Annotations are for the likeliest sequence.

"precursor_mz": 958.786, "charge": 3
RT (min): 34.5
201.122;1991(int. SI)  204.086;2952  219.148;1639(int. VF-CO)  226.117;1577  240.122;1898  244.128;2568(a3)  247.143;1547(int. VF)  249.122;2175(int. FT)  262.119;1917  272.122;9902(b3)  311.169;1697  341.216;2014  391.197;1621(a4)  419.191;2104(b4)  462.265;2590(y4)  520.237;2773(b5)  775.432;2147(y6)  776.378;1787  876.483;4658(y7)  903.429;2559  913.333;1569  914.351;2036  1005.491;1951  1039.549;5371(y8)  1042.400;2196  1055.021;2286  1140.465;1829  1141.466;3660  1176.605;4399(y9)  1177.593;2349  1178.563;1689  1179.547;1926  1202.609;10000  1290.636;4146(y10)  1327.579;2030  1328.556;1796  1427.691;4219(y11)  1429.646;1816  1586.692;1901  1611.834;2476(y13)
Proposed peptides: {"GDVFTC(cam)SVMHEALHNHYTQK(cam)SISR": 0.40}

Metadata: Sample species: Mus musculus. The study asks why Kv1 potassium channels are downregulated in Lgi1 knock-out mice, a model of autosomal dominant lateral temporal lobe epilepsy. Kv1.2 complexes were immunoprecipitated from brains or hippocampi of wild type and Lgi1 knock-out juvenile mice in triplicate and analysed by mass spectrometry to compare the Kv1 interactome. Experimental condition: extract: anti-Kv1.2 immunoprecipitate (CHAPS-solubilised). Proteolysis was carried out with trypsin. Mass spectrometer used: Q Exactive.